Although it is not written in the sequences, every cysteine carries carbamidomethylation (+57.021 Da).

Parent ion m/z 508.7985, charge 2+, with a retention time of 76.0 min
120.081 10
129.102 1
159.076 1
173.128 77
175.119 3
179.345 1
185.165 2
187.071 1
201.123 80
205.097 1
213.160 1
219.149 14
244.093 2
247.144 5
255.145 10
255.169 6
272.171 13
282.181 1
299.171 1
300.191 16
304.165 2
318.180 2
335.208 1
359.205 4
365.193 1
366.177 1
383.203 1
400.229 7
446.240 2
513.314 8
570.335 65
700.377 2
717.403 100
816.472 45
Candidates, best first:
  SLVFGLQPR, 0.99
PTMs: none
Chemical formula: C47H77N13O12
Matched intensity: 97%
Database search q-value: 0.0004
Precursor neutral mass: 1015.582 Da
Residues the ladder does not order: S1-L2
Peak labels: {"175.12": "y(1)", "272.17": "y(2)", "400.23": "y(3)", "513.31": "y(4)", "570.34": "y(5)", "717.40": "y(6)", "359.21": "y(6) 2+", "816.47": "y(7)", "201.12": "b(2)", "300.19": "b(3)", "255.15": "y(2)-NH3", "383.20": "y(3)-NH3", "700.38": "y(6)-NH3", "282.18": "b(3)-H2O", "173.13": "a(2)", "185.17": "int LV-CO", "205.10": "int FG", "213.16": "int LV", "219.15": "int VF-CO", "247.14": "int VF", "299.17": "int GLQ", "304.17": "int VFG", "318.18": "int FGL", "446.24": "int FGLQ", "120.08": "immonium F"}

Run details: Sampled organism(s): Phaffia rhodozyma. Conditions of this sample: strain: CBS 6938; genotype: wild type; material: cells; time: 12 h culture; extract: K-ε-GG ubiquitin remnant peptide enrichment. Digestion enzyme: trypsin. The spectra come from Q Exactive HF-X, and fragmentation was by HCD.